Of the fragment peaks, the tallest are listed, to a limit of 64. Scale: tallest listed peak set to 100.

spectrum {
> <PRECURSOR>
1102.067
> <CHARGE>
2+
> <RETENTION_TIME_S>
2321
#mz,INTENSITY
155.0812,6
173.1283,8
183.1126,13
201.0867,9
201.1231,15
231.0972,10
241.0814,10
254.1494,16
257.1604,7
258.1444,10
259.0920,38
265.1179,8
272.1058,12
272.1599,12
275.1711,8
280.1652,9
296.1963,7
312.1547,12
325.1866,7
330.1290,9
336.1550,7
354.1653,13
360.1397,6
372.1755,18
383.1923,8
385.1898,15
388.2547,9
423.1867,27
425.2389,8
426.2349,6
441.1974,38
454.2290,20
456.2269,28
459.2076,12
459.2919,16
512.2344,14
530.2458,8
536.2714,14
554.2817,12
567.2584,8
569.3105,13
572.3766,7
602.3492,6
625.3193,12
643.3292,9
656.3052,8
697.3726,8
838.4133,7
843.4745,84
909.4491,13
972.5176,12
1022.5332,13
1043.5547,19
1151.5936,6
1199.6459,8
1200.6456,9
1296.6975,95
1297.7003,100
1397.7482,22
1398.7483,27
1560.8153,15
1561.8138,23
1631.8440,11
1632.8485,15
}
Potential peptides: {"EELSLAYTPGVAEPC(pam)LAIQK": 0.75}
Labelled peaks: internal PG (155.08), internal LS-28 (173.13), internal LS-18 (183.11), internal AE (201.09), internal LS (201.12), a(2) (231.10), b(2)-18 (241.08), internal PGV (254.15), y(2)-18 (257.16), y(2)-17 (258.14), b(2) (259.09), internal YT (265.12), internal PC(pam) (272.11), internal SLA (272.16), y(2) (275.17), internal PGVA (325.19), internal AYT (336.16), b(3)-18 (354.17), b(3) (372.18), internal PC(pam)L (385.19), y(3) (388.25), b(4)-18 (441.20), internal PGVAE (454.23), internal PC(pam)LA (456.23), b(4) (459.21), y(4) (459.29), b(5)-18 (554.28), internal PC(pam)LAI (569.31), y(5) (572.38), b(6)-18 (625.32), b(6) (643.33), internal PC(pam)LAIQ (697.37), y(7) (843.47), y(8) (972.52), y(9) (1043.55), y(11) (1199.65), y(11) isotope (1200.65), y(12) (1296.70), y(12) isotope (1297.70), y(13) (1397.75), y(13) isotope (1398.75), y(14) (1560.82), y(14) isotope (1561.81), y(15) (1631.84), y(15) isotope (1632.85)

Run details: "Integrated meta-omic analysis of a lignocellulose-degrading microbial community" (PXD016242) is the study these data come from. Cells separated from substrate by centrifugation, bead-beating lysis, SDS-PAGE with each lane cut into 16 slices, in-gel trypsin digestion, C18 desalting; nanoLC-MS/MS on Q Exactive, 90 min gradient, data-dependent top-10, label-free quantification. Sample details: organism: SEM1b microbial consortium (Ruminiclostridium thermocellum, Coprothermobacter proteolyticus, Methanothermobacter thermautotrophicus and others); material: cells from culture; medium: spruce cellulose medium; time: 13 h. Proteins were digested with trypsin. The instrument in this experiment was Q Exactive; ions were fragmented by HCD.